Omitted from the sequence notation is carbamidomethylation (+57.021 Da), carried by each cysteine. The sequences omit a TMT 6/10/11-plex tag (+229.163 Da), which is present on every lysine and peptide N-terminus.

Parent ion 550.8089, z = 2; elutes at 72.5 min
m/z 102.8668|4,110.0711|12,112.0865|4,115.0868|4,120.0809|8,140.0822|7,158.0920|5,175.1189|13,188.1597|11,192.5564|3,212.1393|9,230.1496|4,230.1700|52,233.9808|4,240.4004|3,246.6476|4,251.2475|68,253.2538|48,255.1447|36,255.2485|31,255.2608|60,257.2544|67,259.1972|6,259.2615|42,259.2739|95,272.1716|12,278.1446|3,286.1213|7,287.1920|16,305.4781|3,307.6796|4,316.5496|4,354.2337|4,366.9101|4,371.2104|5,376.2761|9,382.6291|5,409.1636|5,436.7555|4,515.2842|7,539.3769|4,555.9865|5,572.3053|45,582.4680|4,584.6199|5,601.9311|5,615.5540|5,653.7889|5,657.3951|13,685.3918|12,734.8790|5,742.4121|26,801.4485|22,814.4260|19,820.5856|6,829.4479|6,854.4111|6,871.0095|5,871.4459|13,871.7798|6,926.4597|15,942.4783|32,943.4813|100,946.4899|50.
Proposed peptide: GPMGLGSPR, probability 99%
Modified residues: only the fixed ones
Molecular formula: C44[13C]4H82N13[15N]O13S
Monoisotopic mass: 1099.6011 Da
Cleavages seen: 7 of 8
Organism: Mytilus galloprovincialis
Peak assignments:
112.0865,immonium R-NH3
158.0920,y1-NH3+
175.1189,y1+
230.1700,tag ion
255.1447,y2-NH3+
259.1972,a1+
272.1716,y2+
287.1920,b1+
515.2842,b3+
572.3053,b4+
657.3951,a5+
685.3918,b5+
742.4121,b6+
801.4485,a7+
814.4260,y8+
829.4479,b7+

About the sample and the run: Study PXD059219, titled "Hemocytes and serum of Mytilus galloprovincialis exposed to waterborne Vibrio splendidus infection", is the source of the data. The sample was obtained from Mytilus galloprovincialis. Proteins were proteolysed with trypsin. Instrument used: LTQ Orbitrap Elite.